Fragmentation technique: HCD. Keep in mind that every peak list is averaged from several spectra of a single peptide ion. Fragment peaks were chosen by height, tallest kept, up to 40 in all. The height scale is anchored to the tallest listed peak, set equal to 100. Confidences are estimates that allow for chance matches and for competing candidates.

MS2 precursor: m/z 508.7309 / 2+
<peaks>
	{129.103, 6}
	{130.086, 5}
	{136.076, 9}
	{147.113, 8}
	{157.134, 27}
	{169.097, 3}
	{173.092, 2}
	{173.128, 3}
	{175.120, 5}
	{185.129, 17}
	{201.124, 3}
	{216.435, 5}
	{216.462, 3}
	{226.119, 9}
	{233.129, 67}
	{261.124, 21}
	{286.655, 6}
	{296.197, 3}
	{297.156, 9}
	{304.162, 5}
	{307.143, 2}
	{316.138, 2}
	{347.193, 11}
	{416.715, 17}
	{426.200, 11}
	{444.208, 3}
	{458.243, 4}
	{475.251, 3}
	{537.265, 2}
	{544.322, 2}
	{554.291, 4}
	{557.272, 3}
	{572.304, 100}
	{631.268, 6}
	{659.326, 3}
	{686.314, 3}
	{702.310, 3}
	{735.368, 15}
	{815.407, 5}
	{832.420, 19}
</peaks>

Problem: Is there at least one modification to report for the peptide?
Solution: The answer is no.

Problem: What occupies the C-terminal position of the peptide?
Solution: Arginine, symbol R.

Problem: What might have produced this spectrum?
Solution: GNDASNPWR (secure, 98%)

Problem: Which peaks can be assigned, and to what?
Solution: y1 (175.120); y4 2+ (286.655); y3 (458.243); y4-H2O (554.291); y4 (572.304); y5 (659.326)